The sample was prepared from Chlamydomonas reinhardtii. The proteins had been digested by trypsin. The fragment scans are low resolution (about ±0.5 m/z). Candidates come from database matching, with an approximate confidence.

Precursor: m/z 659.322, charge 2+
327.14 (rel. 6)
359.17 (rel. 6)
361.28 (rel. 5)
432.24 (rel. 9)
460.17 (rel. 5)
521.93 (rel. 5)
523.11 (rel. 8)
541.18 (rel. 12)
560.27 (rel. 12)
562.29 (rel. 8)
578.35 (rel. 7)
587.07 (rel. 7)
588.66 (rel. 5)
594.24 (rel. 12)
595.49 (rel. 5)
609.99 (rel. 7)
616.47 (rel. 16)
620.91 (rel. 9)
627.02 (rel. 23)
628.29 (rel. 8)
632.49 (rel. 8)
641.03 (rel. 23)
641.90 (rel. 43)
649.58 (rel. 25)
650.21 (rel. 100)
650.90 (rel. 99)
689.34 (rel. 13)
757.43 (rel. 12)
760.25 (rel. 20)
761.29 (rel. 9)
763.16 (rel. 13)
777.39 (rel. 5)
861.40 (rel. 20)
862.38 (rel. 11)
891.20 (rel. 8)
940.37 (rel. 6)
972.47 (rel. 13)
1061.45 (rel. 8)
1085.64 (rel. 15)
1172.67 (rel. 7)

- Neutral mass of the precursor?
  First m/z − 1.00728, then × 2: 1316.629 Da.

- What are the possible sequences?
  QQSLTAEQAADR (prob. 99%)

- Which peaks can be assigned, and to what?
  [(650.21, "parent-H2O++"), (861.40, "y8+"), (760.25, "y7+"), (689.34, "y6+"), (541.18, "b5-NH3+"), (560.27, "y5+"), (862.38, "y8+ M+1"), (432.24, "y4+"), (761.29, "y7+ M+1"), (1061.45, "y10+"), (1172.67, "y11-NH3+"), (940.37, "b9-NH3+"), (327.14, "b3-NH3+"), (361.28, "y3+")]

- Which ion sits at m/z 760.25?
  Peak at m/z 760.25, assigned y7+: the last 7 residues (AEQAADR), charge 1+.